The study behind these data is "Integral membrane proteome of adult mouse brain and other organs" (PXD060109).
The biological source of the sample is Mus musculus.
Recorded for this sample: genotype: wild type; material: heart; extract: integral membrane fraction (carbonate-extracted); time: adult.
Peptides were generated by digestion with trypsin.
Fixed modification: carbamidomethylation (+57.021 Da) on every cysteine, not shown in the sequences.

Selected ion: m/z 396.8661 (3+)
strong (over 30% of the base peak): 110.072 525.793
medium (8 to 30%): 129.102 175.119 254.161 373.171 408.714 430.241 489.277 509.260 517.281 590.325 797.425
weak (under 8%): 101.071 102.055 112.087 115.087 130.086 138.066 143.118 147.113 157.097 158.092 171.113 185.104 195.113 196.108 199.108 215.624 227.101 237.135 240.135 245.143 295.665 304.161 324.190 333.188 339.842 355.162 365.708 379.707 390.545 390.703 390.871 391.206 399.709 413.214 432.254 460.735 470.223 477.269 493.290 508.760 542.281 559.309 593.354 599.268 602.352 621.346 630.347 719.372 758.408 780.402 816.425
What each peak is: 408.714: y7++, 175.119: y1+, 590.325: y5+, 489.277: y4+, 373.171: b3+, 102.055: E immonium, 295.665: y5++, 399.709: y7-H2O++, 470.223: b4+, 240.135: b2-H2O+, 304.161: y2+, 227.101: b4-NH3++, 719.372: y6+, 158.092: y1-NH3+, 432.254: y3+, 245.143: y4++, 112.087: R-NH3 immonium, 816.425: y7+, 599.268: b5+, 355.162: b3-H2O+
Peptide call: KT(fo)DPETGKER
P(correct): 75%
Alternative assignments: (fo)-KTDPETGKER (prob. 15%)
The site of the modification is ambiguous.
Protein's organism: Mus musculus